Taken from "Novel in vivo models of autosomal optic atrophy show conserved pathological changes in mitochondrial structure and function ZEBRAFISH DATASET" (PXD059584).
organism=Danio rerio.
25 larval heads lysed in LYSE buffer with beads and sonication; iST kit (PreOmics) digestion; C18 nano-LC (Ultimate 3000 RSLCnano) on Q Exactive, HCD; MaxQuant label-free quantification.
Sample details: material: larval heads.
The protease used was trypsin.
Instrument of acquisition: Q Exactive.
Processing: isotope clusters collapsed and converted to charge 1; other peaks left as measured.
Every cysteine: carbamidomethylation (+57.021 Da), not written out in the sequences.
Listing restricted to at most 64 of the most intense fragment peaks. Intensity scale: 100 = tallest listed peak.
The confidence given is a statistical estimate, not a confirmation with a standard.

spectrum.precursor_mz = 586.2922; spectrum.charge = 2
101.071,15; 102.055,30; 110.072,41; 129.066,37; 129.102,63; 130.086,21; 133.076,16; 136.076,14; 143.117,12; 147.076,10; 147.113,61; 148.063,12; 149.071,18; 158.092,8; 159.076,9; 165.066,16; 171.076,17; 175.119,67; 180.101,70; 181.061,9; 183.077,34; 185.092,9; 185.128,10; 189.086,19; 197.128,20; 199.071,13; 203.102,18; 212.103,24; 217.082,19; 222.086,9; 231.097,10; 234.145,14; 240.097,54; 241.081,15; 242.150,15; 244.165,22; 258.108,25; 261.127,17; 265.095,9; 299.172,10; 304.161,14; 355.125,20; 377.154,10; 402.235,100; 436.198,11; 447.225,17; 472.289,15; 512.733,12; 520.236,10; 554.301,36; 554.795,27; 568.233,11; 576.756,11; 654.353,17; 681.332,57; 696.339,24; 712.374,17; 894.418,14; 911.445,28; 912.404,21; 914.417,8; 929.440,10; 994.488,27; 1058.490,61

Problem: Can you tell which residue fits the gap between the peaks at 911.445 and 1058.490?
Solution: The gap equals 147.045 and corresponds to methionine (M) with oxidation, which has a residue mass of 147.035.

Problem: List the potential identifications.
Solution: IM[Oxidation]QEHEQIK (firm)

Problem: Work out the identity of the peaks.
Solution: {"129.102": "y1-H2O", "147.113": "y1", "1058.490": "y8", "110.072": "imm. H", "102.055": "imm. E", "911.445": "y7", "994.488": "y8-CH4SO", "130.086": "y1-NH3", "197.128": "b2-CH4SO", "261.127": "b2", "447.225": "y7-H2O++", "654.353": "y5", "101.071": "imm. Q", "894.418": "y7-NH3"}

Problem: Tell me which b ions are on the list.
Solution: b2.

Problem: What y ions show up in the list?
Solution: y1, y5, y7 and y8.

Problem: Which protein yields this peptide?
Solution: Eukaryotic translation initiation factor 3 subunit A (eif3a, Q6PCR7), residues 624 to 632 (shared; other genes: 1).

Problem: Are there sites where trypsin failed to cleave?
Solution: There are none.